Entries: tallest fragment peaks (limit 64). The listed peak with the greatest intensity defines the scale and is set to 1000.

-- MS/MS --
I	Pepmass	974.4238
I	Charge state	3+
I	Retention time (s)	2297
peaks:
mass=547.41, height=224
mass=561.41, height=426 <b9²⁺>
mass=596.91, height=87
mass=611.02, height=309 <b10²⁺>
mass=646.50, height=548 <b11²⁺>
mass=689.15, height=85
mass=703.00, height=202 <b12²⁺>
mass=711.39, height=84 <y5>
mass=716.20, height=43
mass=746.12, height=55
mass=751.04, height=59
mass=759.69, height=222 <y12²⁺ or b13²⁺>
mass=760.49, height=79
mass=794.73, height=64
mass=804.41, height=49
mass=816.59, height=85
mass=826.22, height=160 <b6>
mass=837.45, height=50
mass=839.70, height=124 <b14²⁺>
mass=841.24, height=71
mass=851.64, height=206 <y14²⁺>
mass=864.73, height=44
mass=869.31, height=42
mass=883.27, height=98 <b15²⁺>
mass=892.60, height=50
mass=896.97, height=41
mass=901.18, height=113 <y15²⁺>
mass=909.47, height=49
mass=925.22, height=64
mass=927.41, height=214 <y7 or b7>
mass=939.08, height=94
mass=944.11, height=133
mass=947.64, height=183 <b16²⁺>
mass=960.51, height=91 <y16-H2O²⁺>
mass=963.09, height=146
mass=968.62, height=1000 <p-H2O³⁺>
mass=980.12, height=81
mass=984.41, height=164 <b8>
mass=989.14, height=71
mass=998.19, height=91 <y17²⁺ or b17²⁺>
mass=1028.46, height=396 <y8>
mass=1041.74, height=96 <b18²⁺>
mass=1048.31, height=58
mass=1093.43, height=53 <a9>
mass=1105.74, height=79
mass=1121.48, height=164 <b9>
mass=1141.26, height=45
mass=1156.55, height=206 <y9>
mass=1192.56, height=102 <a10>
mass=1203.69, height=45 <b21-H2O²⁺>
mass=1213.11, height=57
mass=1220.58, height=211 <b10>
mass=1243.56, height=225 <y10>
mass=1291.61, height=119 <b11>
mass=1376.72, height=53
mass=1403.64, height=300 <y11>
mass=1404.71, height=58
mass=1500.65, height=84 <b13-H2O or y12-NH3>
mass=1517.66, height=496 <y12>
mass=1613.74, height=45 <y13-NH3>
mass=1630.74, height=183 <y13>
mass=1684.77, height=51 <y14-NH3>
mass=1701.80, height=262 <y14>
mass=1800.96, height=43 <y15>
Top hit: C(cam)YRC(cam)GETGHVAINC(cam)SKTSEVNC(cam)YR, 99%
Modifications: carbamidomethylation on C1, carbamidomethylation on C4, carbamidomethylation on C14 and carbamidomethylation on C22 | Theoretical neutral mass: 2920.2473 Da | Precursor mass error: +0.8 ppm | Explained intensity: 78% | Source protein: CCHC-type zinc finger nucleic acid binding protein (CNBP, A0A6J0UBS2) | Residues whose order the peaks leave open: C1-E6, T7-G8, T17-S18, V20-R24

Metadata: Species: Pogona vitticeps. The study profiles transcriptome and proteome changes across the hibernation season in a reptile, the central bearded dragon. Brain, heart and skeletal muscle were taken from three male animals per time point; proteomics compared late hibernation with 2 months post-arousal using label-free quantification. Proteolytic enzyme: trypsin. Spectrometer: Orbitrap Fusion Lumos. Fragment masses are of low resolution, good to about 0.5 m/z.